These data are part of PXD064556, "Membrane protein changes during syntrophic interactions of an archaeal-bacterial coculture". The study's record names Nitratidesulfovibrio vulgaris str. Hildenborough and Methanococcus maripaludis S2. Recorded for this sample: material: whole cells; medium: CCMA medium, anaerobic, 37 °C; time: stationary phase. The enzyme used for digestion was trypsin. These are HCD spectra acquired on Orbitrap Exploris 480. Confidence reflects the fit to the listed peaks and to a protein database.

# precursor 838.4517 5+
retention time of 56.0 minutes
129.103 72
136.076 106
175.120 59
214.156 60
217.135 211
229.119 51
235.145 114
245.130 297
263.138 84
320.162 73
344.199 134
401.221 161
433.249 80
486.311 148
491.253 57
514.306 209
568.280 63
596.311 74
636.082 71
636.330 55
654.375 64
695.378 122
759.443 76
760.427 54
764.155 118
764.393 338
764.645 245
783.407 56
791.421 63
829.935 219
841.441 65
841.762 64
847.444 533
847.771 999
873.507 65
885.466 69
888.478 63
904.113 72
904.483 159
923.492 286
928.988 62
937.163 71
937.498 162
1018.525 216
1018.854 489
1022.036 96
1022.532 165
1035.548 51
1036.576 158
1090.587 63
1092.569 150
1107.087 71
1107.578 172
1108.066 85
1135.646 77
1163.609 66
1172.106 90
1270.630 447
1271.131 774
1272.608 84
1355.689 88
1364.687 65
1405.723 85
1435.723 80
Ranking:
1. VYGIYVIDIVPFVGLPTEGLWESMKEVLEKEGHTALR | fairly high
Formula: C195H303N45O55S
Mass error: +4.9 ppm
Share of listed intensity explained: 67%
Bond coverage: 17 of 36
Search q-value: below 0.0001
Precursor neutral mass: 4187.222 Da
Fragment matches:
imm. Y: 136.076
y1: 175.120
a2: 235.145
b2-H2O: 245.130
b2: 263.138
b3: 320.162
int(VPF): 344.199
int(PFVG): 401.221
b4: 433.249
int(YVID): 491.253
int(PFVGL): 514.306
b5: 596.311
y6: 654.375
b6: 695.378
y7: 783.407
y22(3+): 847.444
y22(3+) 13C: 847.771
b8: 923.492
y16(2+): 928.988
y25(3+): 937.163
y25(3+) 13C: 937.498
y27(3+): 1018.525
y27(3+) 13C: 1018.854
y17(2+): 1022.036
y9-H2O: 1022.532
b9: 1036.576
y19(2+): 1107.087
y19(2+) 13C: 1107.578
b10: 1135.646
y22(2+): 1270.630
y22(2+) 13C: 1271.131
y24(2+): 1355.689
Further peaks fit a co-eluting peptide: QIASNAGFEGSIVVER, 2+, precursor 838.94. Ions: y7 759.443, y8 888.478, y9 1035.548, y10 1092.569, y11 1163.609, y13 1364.687, y14 1435.723